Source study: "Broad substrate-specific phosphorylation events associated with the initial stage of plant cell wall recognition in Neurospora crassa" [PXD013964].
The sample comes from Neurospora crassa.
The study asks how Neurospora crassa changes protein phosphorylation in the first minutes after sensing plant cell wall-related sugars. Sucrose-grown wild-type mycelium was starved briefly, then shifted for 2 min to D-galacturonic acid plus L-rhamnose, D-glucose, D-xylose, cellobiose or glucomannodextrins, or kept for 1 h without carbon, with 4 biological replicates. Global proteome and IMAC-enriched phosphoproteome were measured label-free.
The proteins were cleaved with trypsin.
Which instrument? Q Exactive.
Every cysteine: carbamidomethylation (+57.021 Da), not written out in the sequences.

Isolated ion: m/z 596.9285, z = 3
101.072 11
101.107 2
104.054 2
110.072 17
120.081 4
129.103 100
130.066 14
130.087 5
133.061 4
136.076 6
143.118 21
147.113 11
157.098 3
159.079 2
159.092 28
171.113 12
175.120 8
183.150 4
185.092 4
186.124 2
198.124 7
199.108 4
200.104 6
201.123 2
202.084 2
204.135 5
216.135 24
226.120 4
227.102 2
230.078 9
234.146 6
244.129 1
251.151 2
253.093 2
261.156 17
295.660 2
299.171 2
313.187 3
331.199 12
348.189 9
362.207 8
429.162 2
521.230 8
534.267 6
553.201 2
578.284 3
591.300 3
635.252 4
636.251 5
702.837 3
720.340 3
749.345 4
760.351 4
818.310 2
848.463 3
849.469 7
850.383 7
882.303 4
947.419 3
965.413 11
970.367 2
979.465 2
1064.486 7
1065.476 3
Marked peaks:
  159.09 Imm-W
  143.12 a2
  110.07 Imm-H
  261.16 y2
  171.11 b2
  101.07 Imm-Q
  348.19 y3
  534.27 y4
  133.06 y1
  720.34 y5
  101.11 Imm-K
  104.05 Imm-M
  299.17 b3
  244.13 y2-NH3
Proposed sequence: VAQAM[+15.9949]HDQGDWWSKN (confidence 99%)
PTMs: oxidation on M5; Formula: C77H109N23O25S; Error: -2.7 ppm; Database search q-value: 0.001; Taxon: Neurospora crassa; Residues whose order the peaks leave open: V1-A2, A4-D10